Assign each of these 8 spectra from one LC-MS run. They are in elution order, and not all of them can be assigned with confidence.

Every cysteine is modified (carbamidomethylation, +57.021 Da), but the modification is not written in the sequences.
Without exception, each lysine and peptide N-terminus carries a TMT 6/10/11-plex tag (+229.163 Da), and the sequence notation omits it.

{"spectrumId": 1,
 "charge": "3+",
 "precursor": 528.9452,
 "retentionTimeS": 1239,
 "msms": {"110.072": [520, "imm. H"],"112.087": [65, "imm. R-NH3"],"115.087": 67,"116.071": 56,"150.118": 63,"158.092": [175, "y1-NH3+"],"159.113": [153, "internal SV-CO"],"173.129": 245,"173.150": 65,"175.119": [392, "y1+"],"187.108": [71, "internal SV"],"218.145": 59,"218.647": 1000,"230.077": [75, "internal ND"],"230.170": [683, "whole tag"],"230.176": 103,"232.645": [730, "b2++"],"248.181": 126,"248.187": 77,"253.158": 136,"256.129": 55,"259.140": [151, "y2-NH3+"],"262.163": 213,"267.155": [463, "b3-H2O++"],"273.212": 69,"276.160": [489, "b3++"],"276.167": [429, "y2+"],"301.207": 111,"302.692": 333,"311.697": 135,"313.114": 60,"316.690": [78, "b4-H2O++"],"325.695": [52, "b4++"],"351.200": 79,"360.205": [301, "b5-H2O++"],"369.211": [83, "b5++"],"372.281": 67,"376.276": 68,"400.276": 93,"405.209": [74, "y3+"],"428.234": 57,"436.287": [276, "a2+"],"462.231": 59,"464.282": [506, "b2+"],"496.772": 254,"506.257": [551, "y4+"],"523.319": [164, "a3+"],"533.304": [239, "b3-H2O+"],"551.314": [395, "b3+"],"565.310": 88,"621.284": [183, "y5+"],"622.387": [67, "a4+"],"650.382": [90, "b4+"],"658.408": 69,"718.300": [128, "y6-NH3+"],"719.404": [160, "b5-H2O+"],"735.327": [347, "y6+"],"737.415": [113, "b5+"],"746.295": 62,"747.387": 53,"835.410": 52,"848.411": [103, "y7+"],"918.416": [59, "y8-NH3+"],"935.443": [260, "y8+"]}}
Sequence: PHSVSLNDTETR
Posterior probability: 99%
Mass error: +2.0 ppm
Backbone bonds with an ion: 10 of 11
Residues the ladder does not order: P1-H2

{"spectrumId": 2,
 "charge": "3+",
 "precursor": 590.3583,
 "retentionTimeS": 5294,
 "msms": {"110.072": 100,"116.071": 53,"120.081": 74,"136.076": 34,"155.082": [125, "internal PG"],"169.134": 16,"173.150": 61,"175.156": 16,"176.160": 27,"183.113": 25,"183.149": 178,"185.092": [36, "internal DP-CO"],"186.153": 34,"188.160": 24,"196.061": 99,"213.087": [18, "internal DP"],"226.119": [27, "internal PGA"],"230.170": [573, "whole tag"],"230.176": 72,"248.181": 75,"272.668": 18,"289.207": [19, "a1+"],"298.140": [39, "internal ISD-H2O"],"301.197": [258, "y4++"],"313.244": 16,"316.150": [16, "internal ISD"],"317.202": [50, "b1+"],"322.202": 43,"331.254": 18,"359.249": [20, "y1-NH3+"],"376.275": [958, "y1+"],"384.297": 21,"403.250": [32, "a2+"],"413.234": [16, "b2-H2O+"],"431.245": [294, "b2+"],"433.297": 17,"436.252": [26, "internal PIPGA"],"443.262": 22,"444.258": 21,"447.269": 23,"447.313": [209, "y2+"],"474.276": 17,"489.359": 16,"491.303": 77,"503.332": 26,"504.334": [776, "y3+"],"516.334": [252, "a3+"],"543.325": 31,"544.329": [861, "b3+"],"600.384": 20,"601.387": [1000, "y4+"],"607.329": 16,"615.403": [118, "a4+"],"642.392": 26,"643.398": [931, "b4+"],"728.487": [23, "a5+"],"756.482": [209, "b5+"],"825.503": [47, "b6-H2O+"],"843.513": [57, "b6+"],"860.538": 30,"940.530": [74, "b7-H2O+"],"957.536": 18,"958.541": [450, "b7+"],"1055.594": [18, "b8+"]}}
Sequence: SNLVISDPIPGAK
Posterior probability: 99%
Mass error: +1.7 ppm
Backbone bonds with an ion: 12 of 12
Residues the ladder does not order: none

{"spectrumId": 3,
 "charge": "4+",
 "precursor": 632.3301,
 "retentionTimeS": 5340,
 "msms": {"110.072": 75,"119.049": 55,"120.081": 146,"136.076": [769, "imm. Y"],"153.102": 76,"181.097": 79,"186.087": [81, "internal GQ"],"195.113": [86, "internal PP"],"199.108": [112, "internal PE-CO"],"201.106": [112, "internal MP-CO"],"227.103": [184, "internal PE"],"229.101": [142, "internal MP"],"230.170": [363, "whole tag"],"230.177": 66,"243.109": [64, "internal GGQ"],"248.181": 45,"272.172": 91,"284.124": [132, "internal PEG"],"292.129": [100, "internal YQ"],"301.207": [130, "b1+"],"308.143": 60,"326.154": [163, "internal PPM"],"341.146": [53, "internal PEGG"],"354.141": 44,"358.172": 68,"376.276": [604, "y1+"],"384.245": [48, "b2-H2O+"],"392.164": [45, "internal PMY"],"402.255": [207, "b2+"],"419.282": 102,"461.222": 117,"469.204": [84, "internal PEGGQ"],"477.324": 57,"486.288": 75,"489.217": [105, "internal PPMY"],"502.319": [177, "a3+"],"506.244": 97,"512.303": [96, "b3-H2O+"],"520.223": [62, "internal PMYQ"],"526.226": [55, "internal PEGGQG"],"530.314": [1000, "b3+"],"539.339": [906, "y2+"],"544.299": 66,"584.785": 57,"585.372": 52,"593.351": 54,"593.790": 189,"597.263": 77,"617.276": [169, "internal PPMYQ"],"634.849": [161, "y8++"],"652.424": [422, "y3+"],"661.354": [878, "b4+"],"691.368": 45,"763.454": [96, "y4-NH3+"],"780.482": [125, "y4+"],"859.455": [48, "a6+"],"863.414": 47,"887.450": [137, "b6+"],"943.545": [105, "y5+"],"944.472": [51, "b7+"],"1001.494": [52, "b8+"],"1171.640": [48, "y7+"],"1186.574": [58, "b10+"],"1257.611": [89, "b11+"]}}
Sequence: ATQMPEGGQGAPPMYQLYK selected as M+1
Posterior probability: 99%
Backbone bonds with an ion: 15 of 18
Residues the ladder does not order: P5-E6, Q9-G10, P13-M14

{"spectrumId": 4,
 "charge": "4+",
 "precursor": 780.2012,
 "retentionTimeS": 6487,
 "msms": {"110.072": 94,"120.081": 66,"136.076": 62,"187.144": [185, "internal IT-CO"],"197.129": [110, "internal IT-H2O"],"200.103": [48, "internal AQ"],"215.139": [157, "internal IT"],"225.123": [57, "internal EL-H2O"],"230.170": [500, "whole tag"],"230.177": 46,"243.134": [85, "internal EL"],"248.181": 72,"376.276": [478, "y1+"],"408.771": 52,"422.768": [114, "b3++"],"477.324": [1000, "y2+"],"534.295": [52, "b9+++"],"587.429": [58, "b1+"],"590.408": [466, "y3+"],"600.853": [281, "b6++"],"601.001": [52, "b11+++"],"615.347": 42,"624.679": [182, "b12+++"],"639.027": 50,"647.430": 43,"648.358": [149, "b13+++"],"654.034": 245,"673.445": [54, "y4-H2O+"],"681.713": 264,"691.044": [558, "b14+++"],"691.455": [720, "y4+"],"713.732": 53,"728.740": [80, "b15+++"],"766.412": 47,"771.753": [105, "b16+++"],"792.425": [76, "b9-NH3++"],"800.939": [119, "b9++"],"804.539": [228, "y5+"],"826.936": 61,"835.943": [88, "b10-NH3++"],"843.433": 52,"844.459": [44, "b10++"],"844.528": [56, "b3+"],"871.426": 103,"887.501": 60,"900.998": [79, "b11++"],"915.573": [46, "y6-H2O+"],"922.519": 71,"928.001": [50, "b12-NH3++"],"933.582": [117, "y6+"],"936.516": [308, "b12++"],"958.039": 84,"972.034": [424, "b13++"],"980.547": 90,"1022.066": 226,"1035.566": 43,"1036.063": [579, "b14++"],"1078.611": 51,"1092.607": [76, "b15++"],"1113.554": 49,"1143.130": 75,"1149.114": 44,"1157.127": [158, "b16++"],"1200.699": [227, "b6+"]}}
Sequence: KQELQDERDSLAAQLEITLTK selected as M+1
Posterior probability: 99%
Backbone bonds with an ion: 15 of 20
Residues the ladder does not order: Q2-E3, L4-D6, E7-D9

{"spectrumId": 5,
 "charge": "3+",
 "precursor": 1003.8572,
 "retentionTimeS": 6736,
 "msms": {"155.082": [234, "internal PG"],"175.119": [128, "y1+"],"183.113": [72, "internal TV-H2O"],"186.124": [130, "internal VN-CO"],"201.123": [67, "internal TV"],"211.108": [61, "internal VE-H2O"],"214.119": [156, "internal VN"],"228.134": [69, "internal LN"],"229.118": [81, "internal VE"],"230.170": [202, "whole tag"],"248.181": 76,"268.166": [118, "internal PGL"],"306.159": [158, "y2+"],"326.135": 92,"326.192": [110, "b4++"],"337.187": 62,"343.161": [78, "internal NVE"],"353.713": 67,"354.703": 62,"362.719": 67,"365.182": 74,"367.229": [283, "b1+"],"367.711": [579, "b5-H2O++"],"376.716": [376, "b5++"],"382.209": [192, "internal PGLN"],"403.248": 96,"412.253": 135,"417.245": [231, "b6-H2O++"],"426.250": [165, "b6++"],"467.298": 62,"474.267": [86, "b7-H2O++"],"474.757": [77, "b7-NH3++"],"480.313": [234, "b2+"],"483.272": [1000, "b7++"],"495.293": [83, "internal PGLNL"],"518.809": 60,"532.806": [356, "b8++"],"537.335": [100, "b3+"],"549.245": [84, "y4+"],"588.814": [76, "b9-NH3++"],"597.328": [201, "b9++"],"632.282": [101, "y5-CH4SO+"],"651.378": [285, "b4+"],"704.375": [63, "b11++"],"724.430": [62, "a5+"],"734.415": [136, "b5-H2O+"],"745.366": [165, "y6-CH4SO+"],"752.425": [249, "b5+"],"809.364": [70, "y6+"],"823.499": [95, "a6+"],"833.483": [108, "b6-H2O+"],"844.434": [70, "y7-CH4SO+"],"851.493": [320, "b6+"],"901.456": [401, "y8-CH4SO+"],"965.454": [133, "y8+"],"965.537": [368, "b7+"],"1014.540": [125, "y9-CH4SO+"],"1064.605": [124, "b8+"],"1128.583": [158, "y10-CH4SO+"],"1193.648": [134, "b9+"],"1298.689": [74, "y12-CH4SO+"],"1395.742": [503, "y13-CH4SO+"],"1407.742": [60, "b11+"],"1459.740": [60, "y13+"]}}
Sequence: HLGNTVNVEVDAAPGLNLGVIM[Oxidation]NEMR selected as M+1
Posterior probability: 98%
Backbone bonds with an ion: 16 of 25
Residues the ladder does not order: V10-D11, P14-L18, G19-V20, I21-M22, N23-E24

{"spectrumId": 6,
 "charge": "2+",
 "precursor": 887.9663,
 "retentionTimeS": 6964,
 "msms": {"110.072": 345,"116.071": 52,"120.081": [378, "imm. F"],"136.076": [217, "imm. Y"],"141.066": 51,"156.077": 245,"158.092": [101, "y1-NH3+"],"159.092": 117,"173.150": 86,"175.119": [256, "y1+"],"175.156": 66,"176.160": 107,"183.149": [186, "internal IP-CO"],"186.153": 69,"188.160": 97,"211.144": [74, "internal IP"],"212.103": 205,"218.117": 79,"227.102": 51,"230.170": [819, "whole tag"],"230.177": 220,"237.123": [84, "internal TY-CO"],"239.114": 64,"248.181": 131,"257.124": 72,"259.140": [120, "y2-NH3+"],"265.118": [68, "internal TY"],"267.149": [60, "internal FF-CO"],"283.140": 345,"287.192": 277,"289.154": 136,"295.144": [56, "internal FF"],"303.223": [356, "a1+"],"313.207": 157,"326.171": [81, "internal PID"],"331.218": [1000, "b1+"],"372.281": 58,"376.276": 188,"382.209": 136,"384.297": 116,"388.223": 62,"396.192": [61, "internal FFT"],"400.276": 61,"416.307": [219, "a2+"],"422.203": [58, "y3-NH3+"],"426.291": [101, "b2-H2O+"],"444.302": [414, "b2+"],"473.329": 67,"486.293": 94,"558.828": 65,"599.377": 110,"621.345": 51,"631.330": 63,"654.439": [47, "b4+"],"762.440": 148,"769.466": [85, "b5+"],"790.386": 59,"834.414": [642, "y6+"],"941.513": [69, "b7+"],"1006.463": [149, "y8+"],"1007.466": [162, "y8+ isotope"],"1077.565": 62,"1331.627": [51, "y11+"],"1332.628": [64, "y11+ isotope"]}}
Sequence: TIPIDGN[Deamidated]FFTYTR
Posterior probability: 99%
Mass error: +2.3 ppm
Backbone bonds with an ion: 6 of 12
Residues the ladder does not order: P3-I4, G6-N7, F8-T12

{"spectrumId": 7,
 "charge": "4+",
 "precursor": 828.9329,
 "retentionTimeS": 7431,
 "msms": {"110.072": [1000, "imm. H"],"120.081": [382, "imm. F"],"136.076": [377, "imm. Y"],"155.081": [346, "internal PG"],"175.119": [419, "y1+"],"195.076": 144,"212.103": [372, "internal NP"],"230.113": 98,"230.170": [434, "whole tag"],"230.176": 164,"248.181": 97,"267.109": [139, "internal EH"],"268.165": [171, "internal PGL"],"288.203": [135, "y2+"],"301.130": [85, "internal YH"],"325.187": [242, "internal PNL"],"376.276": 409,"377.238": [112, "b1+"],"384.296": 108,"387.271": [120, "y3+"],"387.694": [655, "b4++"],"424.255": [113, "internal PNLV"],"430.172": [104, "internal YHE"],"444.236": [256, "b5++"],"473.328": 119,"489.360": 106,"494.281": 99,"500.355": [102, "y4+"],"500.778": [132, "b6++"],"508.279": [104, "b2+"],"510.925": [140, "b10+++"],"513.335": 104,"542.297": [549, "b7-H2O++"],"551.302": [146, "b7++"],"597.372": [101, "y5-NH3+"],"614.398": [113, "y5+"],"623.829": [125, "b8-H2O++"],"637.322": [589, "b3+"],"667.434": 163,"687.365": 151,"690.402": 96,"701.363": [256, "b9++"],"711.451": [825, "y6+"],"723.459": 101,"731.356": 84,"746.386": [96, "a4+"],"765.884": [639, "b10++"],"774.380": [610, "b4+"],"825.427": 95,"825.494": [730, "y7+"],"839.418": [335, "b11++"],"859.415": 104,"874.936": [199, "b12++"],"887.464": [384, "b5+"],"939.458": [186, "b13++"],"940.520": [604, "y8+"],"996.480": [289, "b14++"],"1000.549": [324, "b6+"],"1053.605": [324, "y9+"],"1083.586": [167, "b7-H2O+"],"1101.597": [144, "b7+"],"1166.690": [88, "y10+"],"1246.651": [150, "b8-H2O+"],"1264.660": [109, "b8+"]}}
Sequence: FMEHIITYHEFAENPGLIDNPNLVIR selected as M+1
Posterior probability: 99%
Backbone bonds with an ion: 24 of 25
Residues the ladder does not order: P15-G16

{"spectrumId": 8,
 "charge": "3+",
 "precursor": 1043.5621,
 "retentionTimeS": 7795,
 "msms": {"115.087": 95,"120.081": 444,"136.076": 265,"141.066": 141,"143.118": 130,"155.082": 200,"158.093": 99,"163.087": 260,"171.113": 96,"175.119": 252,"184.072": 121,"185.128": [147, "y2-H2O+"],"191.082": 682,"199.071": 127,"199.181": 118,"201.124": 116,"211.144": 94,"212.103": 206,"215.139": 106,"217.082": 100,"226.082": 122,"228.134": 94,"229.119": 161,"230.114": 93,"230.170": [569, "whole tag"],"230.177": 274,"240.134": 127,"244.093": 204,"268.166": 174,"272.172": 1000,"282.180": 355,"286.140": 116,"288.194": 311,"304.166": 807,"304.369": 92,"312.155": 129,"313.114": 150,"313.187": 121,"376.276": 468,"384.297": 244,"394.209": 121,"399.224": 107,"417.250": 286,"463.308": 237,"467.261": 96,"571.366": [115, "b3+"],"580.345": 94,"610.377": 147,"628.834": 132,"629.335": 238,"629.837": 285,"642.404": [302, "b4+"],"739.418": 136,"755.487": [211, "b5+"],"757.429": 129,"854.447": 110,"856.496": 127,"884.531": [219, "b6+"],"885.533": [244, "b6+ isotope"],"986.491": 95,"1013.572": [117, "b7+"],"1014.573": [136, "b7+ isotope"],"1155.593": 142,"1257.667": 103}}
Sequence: LVEALEENELTSLAEDLLGLTDPNGGLA selected as M+3
Posterior probability: 55%

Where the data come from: The sample was taken from Homo sapiens. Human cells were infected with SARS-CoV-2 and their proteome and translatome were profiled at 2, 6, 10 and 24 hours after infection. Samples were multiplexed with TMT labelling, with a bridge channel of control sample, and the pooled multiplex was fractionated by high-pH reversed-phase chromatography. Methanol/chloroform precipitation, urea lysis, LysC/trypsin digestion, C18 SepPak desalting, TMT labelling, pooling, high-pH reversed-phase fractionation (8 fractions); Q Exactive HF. Experimental condition: run type: fraction series; material: cells; fraction: 5. The protease used was trypsin. Tandem mass spectra were obtained on Q Exactive HF by means of HCD fragmentation.